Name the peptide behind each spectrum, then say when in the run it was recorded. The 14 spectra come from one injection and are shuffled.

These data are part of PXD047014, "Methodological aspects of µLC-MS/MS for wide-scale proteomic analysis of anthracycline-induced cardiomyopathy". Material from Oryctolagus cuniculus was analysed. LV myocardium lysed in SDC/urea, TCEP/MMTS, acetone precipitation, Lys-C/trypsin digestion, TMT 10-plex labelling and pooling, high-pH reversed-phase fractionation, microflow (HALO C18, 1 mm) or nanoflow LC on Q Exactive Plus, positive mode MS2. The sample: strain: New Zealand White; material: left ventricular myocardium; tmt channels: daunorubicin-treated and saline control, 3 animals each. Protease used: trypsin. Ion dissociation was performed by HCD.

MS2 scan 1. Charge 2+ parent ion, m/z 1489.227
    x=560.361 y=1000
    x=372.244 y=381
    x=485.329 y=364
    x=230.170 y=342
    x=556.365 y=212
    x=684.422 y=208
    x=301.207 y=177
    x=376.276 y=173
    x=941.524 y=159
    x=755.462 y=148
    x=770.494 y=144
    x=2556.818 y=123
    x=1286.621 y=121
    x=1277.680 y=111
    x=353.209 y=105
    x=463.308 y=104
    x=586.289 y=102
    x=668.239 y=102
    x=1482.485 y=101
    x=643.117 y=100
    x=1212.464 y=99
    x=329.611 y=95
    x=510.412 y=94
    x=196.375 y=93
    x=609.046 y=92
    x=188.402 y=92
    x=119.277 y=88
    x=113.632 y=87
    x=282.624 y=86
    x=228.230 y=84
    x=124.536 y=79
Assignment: (tmt)-AALAQAADC(mmts)EVEQWDSDEPIPSK(tmt)
Estimated confidence: 0.99
Labelled peaks: 560.361 [y3]; 372.244 [b2]; 485.329 [b3]; 230.170 [intact tag]; 556.365 [b4]; 684.422 [b5]; 301.207 [b1]; 376.276 [y1]; 941.524 [b8]; 755.462 [b6]; 770.494 [y5]; 463.308 [y2]
RT (min): 79.9

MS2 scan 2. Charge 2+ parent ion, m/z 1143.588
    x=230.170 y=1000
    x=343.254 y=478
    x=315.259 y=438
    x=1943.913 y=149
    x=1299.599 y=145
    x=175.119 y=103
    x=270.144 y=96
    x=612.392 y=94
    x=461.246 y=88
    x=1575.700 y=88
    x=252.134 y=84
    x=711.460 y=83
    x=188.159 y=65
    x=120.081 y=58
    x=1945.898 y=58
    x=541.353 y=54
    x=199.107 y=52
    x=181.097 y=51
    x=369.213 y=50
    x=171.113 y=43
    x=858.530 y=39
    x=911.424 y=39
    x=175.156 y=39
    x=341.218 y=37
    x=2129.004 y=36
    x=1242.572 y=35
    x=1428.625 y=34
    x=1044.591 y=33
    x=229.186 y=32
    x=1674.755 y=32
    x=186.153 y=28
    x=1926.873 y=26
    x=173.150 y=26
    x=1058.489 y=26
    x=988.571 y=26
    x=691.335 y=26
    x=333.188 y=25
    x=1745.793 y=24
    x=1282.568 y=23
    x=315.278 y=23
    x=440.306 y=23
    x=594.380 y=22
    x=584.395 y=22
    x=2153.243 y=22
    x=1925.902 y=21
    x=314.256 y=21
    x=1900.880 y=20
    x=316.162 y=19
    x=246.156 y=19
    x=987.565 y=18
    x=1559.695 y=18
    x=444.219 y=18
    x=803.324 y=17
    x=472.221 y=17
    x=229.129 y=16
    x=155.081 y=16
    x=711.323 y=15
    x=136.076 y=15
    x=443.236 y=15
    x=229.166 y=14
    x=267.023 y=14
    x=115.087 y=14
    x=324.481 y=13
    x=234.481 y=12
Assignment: (tmt)-LPTAVFEGPSFGYTEQSAR
Estimated confidence: 0.99
Labelled peaks: 230.170 [intact tag]; 343.254 [b1]; 315.259 [a1]; 1943.913 [y18]; 1299.599 [y12]; 175.119 [y1]; 270.144 [internal PTA]; 612.392 [b4]; 461.246 [y4]; 1575.700 [y14]; 252.134 [internal PTA-18]; 711.460 [b5]; 120.081 [imm F]; 541.353 [b3]; 199.107 [internal PT]; 181.097 [internal PT-18]; 369.213 [internal PTAV]; 171.113 [internal AV]; 858.530 [b6]; 911.424 [y8]; 1242.572 [y11]; 1428.625 [y13]; 1044.591 [b8]; 1926.873 [y18-17]; 1058.489 [y9]; 691.335 [y6]; 333.188 [y3]; 1282.568 [y12-17]; 440.306 [b2]; 594.380 [b4-18]; 584.395 [a4]; 1925.902 [y18-18]; 316.162 [y3-17]; 246.156 [y2]; 987.565 [b7]; 444.219 [y4-17]; 229.129 [y2-17]; 155.081 [internal GP]; 136.076 [imm Y]; 443.236 [y4-18]
RT (min): 78.7

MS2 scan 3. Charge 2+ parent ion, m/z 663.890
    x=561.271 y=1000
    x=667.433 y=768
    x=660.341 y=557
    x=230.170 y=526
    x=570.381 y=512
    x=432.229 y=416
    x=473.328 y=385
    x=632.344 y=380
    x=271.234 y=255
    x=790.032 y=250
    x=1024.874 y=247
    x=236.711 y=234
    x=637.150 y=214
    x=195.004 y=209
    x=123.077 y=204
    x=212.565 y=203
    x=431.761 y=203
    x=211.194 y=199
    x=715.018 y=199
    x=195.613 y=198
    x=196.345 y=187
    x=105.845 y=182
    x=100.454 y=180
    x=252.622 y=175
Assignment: (tmt)-SDEVPPPK(tmt)
Estimated confidence: 0.99
Labelled peaks: 561.271 [b3]; 667.433 [y4]; 660.341 [b4]; 230.170 [intact tag]; 570.381 [y3]; 432.229 [b2]; 473.328 [y2]; 632.344 [a4]
RT (min): 38.8

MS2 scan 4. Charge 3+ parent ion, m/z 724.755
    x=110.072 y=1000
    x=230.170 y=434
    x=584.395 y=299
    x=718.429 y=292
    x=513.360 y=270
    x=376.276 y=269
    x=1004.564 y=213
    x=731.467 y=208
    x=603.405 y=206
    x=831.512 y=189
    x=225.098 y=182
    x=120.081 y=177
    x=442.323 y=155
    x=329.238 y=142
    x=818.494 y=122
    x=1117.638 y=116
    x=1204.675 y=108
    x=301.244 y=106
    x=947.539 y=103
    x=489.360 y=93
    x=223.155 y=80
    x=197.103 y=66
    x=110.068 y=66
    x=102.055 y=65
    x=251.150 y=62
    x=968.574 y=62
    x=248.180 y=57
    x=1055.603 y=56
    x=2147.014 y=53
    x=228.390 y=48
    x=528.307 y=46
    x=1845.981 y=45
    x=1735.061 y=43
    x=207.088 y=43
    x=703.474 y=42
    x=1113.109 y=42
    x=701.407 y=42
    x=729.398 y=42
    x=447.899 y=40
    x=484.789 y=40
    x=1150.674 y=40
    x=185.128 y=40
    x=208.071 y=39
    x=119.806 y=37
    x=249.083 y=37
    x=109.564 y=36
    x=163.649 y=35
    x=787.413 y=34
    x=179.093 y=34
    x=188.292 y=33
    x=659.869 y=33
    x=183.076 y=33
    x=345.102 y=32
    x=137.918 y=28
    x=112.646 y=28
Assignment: (tmt)-VLAAFSEGLSHLDNLK(tmt)
Estimated confidence: 0.99
Labelled peaks: 110.072 [imm H]; 230.170 [intact tag]; 584.395 [b4]; 718.429 [y4]; 513.360 [b3]; 376.276 [y1]; 1004.564 [b8]; 731.467 [b5]; 603.405 [y3]; 831.512 [y5]; 225.098 [internal SH]; 120.081 [imm F]; 442.323 [b2]; 329.238 [b1]; 818.494 [b6]; 1117.638 [b9]; 1204.675 [b10]; 301.244 [a1]; 947.539 [b7]; 489.360 [y2]; 223.155 [internal HL-28]; 197.103 [internal SH-28]; 102.055 [imm E]; 251.150 [internal HL]; 968.574 [y6]; 1055.603 [y7]; 528.307 [y7(2+)]; 207.088 [internal SH-18]; 703.474 [a5]; 701.407 [y4-17]; 484.789 [y6(2+)]; 1150.674 [y8-18]; 185.128 [internal LA]
RT (min): 85.1

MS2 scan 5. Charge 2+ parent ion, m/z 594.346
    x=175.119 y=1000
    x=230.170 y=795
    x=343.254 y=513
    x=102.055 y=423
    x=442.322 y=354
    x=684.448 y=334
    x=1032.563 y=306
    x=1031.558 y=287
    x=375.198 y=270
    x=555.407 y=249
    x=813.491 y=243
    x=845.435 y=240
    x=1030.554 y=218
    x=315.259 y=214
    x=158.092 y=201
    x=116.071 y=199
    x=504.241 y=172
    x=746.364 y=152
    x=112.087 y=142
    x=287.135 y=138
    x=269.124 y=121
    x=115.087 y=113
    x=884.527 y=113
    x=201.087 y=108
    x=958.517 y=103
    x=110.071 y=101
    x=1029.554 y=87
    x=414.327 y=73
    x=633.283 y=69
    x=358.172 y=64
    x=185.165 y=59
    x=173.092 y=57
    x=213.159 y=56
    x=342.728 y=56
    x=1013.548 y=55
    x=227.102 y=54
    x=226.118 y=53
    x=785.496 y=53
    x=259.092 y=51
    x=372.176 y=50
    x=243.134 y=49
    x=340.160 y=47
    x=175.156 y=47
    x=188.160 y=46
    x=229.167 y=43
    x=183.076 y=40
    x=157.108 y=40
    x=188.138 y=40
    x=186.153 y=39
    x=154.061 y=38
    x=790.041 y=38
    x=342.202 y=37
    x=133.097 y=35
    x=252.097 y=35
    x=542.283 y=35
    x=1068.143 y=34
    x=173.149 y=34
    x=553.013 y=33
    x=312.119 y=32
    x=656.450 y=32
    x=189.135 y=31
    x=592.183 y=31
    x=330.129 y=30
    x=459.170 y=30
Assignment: (tmt)-LVIEEAER
Estimated confidence: 0.99
Labelled peaks: 175.119 [y1]; 230.170 [intact tag]; 343.254 [b1]; 102.055 [imm E]; 442.322 [b2]; 684.448 [b4]; 375.198 [y3]; 555.407 [b3]; 813.491 [b5]; 845.435 [y7]; 315.259 [a1]; 158.092 [y1-17]; 504.241 [y4]; 746.364 [y6]; 112.087 [imm R-17]; 287.135 [y2-17]; 884.527 [b6]; 201.087 [internal EA]; 414.327 [a2]; 633.283 [y5]; 358.172 [y3-17]; 185.165 [internal VI-28]; 173.092 [internal EA-28]; 213.159 [internal VI]; 785.496 [a5]; 259.092 [internal EE]; 372.176 [internal IEE]; 243.134 [internal IE]; 183.076 [internal EA-18]; 157.108 [y1-18]; 342.202 [internal VIE]; 312.119 [internal EEA-18]; 656.450 [a4]; 330.129 [internal EEA]; 459.170 [internal EEAE]
RT (min): 50.6

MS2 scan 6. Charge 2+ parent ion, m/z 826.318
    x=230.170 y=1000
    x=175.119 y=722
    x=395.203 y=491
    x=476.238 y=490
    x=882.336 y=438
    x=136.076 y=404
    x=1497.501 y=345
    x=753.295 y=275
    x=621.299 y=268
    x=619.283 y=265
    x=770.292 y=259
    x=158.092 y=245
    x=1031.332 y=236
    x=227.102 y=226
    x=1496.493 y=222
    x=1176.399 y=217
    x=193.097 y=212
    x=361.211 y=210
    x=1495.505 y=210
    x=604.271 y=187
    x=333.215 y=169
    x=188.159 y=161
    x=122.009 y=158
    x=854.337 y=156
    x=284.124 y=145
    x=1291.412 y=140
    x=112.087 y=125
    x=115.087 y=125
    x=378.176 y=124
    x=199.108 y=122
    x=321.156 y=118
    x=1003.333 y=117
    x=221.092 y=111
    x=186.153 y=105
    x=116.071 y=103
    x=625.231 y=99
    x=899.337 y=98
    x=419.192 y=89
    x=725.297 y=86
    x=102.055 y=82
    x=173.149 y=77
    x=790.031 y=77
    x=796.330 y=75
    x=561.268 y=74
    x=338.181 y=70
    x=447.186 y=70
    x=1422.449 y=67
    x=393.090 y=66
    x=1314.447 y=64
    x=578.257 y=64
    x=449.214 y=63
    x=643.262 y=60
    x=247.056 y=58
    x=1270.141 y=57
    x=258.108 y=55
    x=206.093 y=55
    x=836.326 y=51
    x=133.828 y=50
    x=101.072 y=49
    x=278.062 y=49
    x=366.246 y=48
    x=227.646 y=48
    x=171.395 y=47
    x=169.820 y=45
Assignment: (tmt)-MDC(mmts)QEC(mmts)PEGYR
Estimated confidence: 0.99
Labelled peaks: 230.170 [intact tag]; 175.119 [y1]; 395.203 [y3]; 476.238 [b2]; 882.336 [b5]; 136.076 [imm Y]; 753.295 [b4]; 621.299 [y5]; 770.292 [y6]; 158.092 [y1-17]; 1031.332 [b6]; 227.102 [internal PE]; 1176.399 [y9]; 193.097 [internal GY-28]; 361.211 [b1]; 604.271 [y5-17]; 333.215 [a1]; 854.337 [a5]; 284.124 [internal PEG]; 1291.412 [y10]; 112.087 [imm R-17]; 378.176 [y3-17]; 199.108 [internal PE-28]; 321.156 [y2-17]; 1003.333 [a6]; 221.092 [internal GY]; 625.231 [b3]; 899.337 [y7]; 725.297 [a4]; 102.055 [imm E]; 338.181 [y2]; 447.186 [internal PEGY]; 393.090 [internal DC(mmts)Q]; 1314.447 [b9]; 247.056 [internal C(mmts)P]; 258.108 [internal QE]; 101.072 [imm Q]; 278.062 [internal C(mmts)Q]
RT (min): 57.0

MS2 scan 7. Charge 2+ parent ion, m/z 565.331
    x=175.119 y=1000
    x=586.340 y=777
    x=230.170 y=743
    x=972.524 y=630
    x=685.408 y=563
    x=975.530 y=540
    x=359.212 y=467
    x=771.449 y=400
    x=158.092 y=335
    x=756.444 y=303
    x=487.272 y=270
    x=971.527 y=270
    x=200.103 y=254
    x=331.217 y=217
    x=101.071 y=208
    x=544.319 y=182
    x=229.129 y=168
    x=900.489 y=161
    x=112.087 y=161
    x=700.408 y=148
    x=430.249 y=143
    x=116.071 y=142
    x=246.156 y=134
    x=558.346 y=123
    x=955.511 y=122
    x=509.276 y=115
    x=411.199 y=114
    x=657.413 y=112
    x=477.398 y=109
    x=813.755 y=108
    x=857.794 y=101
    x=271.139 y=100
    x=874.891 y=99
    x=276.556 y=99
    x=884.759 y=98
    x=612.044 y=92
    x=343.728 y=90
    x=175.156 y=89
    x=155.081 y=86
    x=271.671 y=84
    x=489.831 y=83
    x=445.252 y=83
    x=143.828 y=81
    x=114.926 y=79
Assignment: (tmt)-EAGVVAQAR
Estimated confidence: 0.99
Labelled peaks: 175.119 [y1]; 586.340 [b4]; 230.170 [intact tag]; 685.408 [b5]; 359.212 [b1]; 771.449 [y8]; 158.092 [y1-17]; 756.444 [b6]; 487.272 [b3]; 200.103 [internal AQ]; 331.217 [a1]; 101.071 [imm Q]; 544.319 [y5]; 229.129 [y2-17]; 112.087 [imm R-17]; 700.408 [y7]; 430.249 [b2]; 246.156 [y2]; 558.346 [a4]; 657.413 [a5]; 271.139 [internal AQA]; 445.252 [y4]
RT (min): 28.9

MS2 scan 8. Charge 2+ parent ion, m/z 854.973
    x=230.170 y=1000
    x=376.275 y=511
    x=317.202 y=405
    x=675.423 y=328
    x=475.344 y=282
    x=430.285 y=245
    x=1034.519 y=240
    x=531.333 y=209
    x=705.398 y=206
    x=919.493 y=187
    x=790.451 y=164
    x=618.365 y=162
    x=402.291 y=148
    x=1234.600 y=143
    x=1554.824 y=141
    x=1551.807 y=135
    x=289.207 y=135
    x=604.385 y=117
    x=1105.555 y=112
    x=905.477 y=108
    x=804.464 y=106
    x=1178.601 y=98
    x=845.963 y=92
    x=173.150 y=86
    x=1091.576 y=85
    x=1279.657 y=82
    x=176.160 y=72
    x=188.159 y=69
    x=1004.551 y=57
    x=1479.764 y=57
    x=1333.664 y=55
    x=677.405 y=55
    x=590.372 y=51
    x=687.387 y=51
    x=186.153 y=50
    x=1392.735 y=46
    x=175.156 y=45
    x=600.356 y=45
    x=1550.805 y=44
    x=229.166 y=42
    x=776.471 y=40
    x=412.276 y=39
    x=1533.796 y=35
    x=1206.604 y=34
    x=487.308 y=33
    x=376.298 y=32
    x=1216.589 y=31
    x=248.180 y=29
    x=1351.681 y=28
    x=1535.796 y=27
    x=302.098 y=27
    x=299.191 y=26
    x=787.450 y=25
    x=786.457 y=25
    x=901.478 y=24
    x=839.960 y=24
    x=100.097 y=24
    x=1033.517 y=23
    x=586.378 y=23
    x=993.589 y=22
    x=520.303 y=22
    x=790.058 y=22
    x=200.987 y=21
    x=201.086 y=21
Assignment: (tmt)-SLTSSVDDAEVK(tmt)
Estimated confidence: 0.99
Labelled peaks: 230.170 [intact tag]; 376.275 [y1]; 317.202 [b1]; 675.423 [y4]; 475.344 [y2]; 430.285 [b2]; 1034.519 [b8]; 531.333 [b3]; 705.398 [b5]; 919.493 [b7]; 790.451 [y5]; 618.365 [b4]; 402.291 [a2]; 1234.600 [b10]; 289.207 [a1]; 604.385 [y3]; 1105.555 [b9]; 905.477 [y6]; 804.464 [b6]; 1178.601 [y9]; 845.963 [p-18(2+)]; 1091.576 [y8]; 1279.657 [y10]; 1004.551 [y7]; 1333.664 [b11]; 677.405 [a5]; 590.372 [a4]; 687.387 [b5-18]; 1392.735 [y11]; 600.356 [b4-18]; 776.471 [a6]; 412.276 [b2-18]; 1206.604 [a10]; 1216.589 [b10-18]; 302.098 [internal DDA]; 786.457 [b6-18]; 901.478 [b7-18]; 586.378 [y3-18]; 201.086 [internal AE]
RT (min): 51.3

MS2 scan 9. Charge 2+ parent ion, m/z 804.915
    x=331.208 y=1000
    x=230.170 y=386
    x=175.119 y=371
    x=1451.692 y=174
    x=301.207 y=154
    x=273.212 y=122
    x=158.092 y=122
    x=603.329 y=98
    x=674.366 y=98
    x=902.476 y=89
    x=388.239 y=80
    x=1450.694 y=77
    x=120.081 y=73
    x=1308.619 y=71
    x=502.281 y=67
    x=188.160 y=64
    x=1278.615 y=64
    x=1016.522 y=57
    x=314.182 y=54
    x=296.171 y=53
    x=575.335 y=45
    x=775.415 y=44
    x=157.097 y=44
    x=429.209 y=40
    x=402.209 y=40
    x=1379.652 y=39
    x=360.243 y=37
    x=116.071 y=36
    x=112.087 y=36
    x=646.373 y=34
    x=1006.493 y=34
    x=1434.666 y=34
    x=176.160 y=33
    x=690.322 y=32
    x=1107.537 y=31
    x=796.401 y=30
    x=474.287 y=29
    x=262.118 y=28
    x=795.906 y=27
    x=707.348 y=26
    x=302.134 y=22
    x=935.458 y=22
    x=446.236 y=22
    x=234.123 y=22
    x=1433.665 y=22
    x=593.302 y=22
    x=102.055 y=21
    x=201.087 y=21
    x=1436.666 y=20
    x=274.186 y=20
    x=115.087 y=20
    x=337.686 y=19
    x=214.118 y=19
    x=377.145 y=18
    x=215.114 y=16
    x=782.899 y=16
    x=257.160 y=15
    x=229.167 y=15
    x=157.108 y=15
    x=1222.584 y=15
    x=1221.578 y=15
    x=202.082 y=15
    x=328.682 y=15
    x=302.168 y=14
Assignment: (tmt)-ASNTAEVNFDGVR
Estimated confidence: 0.99
Labelled peaks: 331.208 [y3]; 230.170 [intact tag]; 175.119 [y1]; 301.207 [b1]; 273.212 [a1]; 158.092 [y1-17]; 603.329 [b4]; 674.366 [b5]; 902.476 [b7]; 388.239 [b2]; 120.081 [imm F]; 1308.619 [y12]; 502.281 [b3]; 1278.615 [b10]; 1016.522 [b8]; 314.182 [y3-17]; 575.335 [a4]; 157.097 [internal GV]; 429.209 [y4-17]; 360.243 [a2]; 112.087 [imm R-17]; 646.373 [a5]; 1006.493 [y9]; 690.322 [y6-17]; 1107.537 [y10]; 796.401 [p-17(2+)]; 474.287 [a3]; 262.118 [internal NF]; 795.906 [p-18(2+)]; 707.348 [y6]; 302.134 [internal TAE]; 935.458 [y8]; 446.236 [y4]; 234.123 [internal NF-28]; 593.302 [y5]; 102.055 [imm E]; 201.087 [internal AE]; 274.186 [y2]; 214.118 [internal VN]; 377.145 [internal NFD]; 257.160 [y2-17]; 157.108 [y1-18]; 1222.584 [y11 isotope]; 1221.578 [y11]; 202.082 [internal SN]
RT (min): 46.1

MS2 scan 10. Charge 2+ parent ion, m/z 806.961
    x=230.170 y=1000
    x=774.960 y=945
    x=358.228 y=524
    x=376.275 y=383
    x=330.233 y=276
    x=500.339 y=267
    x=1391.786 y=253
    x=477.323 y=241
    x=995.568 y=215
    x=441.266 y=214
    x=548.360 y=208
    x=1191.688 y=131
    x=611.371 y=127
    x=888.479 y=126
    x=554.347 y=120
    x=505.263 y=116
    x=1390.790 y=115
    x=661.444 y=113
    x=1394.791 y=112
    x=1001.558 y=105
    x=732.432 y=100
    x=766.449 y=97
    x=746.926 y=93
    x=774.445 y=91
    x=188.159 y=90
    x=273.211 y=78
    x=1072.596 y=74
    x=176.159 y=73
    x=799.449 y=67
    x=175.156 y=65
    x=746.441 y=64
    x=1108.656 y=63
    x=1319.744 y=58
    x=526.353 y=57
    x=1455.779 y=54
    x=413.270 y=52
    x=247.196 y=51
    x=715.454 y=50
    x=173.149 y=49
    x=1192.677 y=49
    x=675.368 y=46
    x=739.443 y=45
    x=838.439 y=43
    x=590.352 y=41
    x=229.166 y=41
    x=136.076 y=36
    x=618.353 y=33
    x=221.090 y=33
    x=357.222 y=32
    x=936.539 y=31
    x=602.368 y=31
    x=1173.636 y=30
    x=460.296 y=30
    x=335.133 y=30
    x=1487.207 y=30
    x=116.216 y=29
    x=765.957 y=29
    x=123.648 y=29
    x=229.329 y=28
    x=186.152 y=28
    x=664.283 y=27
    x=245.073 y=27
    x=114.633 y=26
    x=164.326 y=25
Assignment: (tmt)-QM(ox)IGYNLATK(tmt)
Estimated confidence: 0.99
Labelled peaks: 230.170 [intact tag]; 774.960 [p-64(2+)]; 358.228 [b1]; 376.275 [y1]; 330.233 [a1]; 477.323 [y2]; 995.568 [y7]; 441.266 [b2-64]; 548.360 [y3]; 1191.688 [y9-64]; 611.371 [b4-64]; 888.479 [b6-64]; 554.347 [b3-64]; 505.263 [b2]; 661.444 [y4]; 1001.558 [b7-64]; 1072.596 [b8-64]; 1108.656 [y8]; 675.368 [b4]; 838.439 [b5]; 590.352 [a3]; 136.076 [imm Y]; 618.353 [b3]; 460.296 [y2-17]; 335.133 [internal GYN]
RT (min): 53.3

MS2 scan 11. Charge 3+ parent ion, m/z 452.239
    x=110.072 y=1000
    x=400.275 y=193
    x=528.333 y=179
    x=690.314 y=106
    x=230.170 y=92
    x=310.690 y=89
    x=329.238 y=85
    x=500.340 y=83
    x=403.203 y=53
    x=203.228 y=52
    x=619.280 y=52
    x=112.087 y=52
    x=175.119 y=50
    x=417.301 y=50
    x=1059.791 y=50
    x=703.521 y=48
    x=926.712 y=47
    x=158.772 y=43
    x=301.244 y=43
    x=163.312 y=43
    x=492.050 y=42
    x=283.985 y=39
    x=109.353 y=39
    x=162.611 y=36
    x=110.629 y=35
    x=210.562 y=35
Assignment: (tmt)-VAQHASENNR
Estimated confidence: 0.99
Labelled peaks: 110.072 [imm H]; 400.275 [b2]; 528.333 [b3]; 690.314 [y6]; 230.170 [intact tag]; 329.238 [b1]; 500.340 [a3]; 403.203 [y3]; 619.280 [y5]; 112.087 [imm R-17]; 175.119 [y1]; 301.244 [a1]
RT (min): 11.5

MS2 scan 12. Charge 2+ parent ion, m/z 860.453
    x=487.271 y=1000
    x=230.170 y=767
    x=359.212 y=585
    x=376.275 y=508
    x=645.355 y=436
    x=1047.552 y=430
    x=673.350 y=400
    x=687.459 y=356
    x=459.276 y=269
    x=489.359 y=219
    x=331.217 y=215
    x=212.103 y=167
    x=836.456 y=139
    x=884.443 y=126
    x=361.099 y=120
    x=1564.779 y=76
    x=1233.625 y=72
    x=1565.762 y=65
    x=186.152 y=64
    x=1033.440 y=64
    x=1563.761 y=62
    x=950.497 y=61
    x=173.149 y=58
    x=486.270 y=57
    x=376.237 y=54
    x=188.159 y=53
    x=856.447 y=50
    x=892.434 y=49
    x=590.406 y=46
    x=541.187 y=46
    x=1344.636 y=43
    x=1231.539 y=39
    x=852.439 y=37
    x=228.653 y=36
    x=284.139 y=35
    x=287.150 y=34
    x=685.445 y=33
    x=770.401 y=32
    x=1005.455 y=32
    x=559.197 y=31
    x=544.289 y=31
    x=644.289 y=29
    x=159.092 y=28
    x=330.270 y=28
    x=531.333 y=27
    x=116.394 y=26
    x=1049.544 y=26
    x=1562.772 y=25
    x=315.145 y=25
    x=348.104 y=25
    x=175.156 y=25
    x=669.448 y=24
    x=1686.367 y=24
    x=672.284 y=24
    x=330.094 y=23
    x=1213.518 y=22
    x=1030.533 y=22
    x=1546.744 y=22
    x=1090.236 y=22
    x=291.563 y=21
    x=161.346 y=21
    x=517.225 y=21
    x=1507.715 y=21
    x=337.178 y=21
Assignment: (tmt)-EQWPNC(mmts)PTIK(tmt)
Estimated confidence: 0.99
Labelled peaks: 487.271 [b2]; 230.170 [intact tag]; 359.212 [b1]; 376.275 [y1]; 645.355 [a3]; 1047.552 [y7]; 673.350 [b3]; 687.459 [y4]; 459.276 [a2]; 489.359 [y2]; 331.217 [a1]; 212.103 [internal PN]; 836.456 [y5]; 884.443 [b5]; 361.099 [internal PNC(mmts)]; 1233.625 [y8]; 1033.440 [b6]; 950.497 [y6]; 856.447 [a5]; 590.406 [y3]; 1344.636 [b9]; 1231.539 [b8]; 284.139 [internal WP]; 287.150 [internal QW-28]; 770.401 [b4]; 559.197 [internal PNC(mmts)PT]; 159.092 [imm W]; 315.145 [internal QW]; 348.104 [internal C(mmts)PT]; 669.448 [y4-18]; 672.284 [internal PNC(mmts)PTI]; 330.094 [internal C(mmts)PT-18]; 1030.533 [y7-17]
RT (min): 69.8

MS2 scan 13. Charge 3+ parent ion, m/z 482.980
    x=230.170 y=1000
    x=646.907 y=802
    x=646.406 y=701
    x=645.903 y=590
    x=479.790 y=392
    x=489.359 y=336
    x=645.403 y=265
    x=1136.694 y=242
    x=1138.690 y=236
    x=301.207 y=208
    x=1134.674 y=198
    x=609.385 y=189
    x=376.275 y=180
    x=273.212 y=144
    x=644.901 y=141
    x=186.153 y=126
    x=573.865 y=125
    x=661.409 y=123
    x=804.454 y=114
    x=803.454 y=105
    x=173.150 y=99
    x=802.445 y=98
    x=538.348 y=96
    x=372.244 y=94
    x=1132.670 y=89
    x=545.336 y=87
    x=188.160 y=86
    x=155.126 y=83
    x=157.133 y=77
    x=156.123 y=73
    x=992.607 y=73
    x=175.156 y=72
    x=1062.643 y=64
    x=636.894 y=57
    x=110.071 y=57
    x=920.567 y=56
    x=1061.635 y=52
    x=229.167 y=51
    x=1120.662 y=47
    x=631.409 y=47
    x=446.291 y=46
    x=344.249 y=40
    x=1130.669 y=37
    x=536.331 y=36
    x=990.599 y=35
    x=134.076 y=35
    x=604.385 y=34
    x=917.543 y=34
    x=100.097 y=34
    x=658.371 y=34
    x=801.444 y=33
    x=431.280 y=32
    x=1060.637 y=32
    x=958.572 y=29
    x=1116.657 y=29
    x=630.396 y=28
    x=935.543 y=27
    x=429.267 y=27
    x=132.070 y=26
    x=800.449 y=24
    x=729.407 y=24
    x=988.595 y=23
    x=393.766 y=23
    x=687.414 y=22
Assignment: (tmt)-AAGK(tmt)GDLK(tmt)
Estimated confidence: 0.99
Labelled peaks: 230.170 [intact tag]; 479.790 [b6(2+)]; 489.359 [y2]; 301.207 [b1]; 376.275 [y1]; 273.212 [a1]; 573.865 [y7(2+)]; 661.409 [y4]; 538.348 [y6(2+)]; 372.244 [b2]; 344.249 [a2]; 536.331 [b7(2+)]; 604.385 [y3]; 958.572 [b6]; 429.267 [b3]; 393.766 [b4(2+)]
RT (min): 37.4

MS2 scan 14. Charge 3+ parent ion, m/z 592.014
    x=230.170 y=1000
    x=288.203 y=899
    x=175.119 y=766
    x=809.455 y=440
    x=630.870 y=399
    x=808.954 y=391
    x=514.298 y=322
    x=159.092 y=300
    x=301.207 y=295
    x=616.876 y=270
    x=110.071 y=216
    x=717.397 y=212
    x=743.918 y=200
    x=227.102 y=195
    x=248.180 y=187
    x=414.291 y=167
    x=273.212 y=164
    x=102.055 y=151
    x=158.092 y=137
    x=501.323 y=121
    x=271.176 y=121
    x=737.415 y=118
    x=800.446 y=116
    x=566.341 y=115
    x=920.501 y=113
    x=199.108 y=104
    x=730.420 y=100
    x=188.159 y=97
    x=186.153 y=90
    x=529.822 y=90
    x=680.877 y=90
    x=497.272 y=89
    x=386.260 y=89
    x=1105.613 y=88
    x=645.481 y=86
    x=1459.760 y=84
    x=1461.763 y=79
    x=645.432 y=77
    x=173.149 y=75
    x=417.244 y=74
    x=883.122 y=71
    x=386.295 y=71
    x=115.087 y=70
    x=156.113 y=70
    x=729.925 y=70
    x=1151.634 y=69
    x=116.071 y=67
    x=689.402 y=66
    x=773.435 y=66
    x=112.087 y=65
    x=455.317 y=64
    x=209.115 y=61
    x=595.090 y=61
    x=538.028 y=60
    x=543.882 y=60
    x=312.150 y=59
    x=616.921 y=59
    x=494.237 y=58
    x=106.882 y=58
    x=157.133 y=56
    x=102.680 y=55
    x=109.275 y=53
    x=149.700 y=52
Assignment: (tmt)-ALSSEWK(tmt)PEIR
Estimated confidence: 0.99
Labelled peaks: 230.170 [intact tag]; 288.203 [y2]; 175.119 [y1]; 630.870 [b7(2+)]; 514.298 [y4]; 159.092 [imm W]; 301.207 [b1]; 717.397 [b5]; 743.918 [b9(2+)]; 227.102 [internal PE]; 414.291 [b2]; 273.212 [a1]; 102.055 [imm E]; 158.092 [y1-17]; 501.323 [b3]; 271.176 [y2-17]; 737.415 [y10(2+)]; 199.108 [internal PE-28]; 680.877 [y9(2+)]; 497.272 [y4-17]; 417.244 [y3]; 386.295 [a2]; 689.402 [a5]; 112.087 [imm R-17]; 455.317 [internal K(tmt)P]
RT (min): 59.2